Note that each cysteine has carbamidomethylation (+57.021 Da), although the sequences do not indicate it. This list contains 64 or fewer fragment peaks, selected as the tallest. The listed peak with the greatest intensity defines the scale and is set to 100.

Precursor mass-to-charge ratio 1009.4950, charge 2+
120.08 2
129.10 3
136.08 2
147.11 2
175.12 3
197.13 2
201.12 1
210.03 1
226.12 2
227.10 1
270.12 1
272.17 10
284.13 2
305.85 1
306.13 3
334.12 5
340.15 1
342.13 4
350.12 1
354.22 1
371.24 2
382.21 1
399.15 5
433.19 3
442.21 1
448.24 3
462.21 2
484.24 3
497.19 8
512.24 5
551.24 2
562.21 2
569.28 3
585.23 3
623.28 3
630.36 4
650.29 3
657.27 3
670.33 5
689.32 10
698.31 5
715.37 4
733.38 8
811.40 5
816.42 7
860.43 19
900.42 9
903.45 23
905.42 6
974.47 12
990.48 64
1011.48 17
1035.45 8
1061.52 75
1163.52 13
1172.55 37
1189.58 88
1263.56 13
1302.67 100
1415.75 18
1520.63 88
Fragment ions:
immonium F	120.08
y1	175.12
PV internal	197.13
PE internal	227.10
GPE internal	284.13
PED internal	342.13
y3-NH3	354.22
y3	371.24
GPED internal	399.15
b6-H2O	585.23
y6	630.36
b7-H2O	698.31
b8-H2O	811.40
y8	816.42
y9	903.45
y10	990.48
b10-NH3	1011.48
y11	1061.52
y12-NH3	1172.55
y12	1189.58
y13	1302.67
y14	1415.75
Suggested sequence: GFGPEDLLQASSGETASPVR
Reliability: 0.98
Calculated mass: 2016.9752 Da; Precursor mass error: +0.1 ppm; Share of listed intensity explained: 63%; Backbone bonds with an ion: 10 of 19; Protein match: Uncharacterized protein (BN1205_103330, B9QJI2); Position in protein: 169-188; Measured neutral mass: 2016.975 Da; Order taken from the database: G1-D6, G13-E14, T15-S17, P18-V19

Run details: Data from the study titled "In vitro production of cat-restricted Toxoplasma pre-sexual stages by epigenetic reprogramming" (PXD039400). The study covers Homo sapiens and Toxoplasma gondii RH. Recorded for this sample: strain: RH AP2XII-1 mAID / AP2XI-2 mAID; material: infected human foreskin fibroblast cells; genotype: AP2XII-1 and AP2XI-2 conditional double knockdown (auxin-inducible degron); treatment: indole-3-acetic acid (AP2 depletion); time: 48 h; medium: DMEM with 10% fetal bovine serum. Proteins were digested with trypsin. Measurements were performed with Q Exactive HF as the instrument.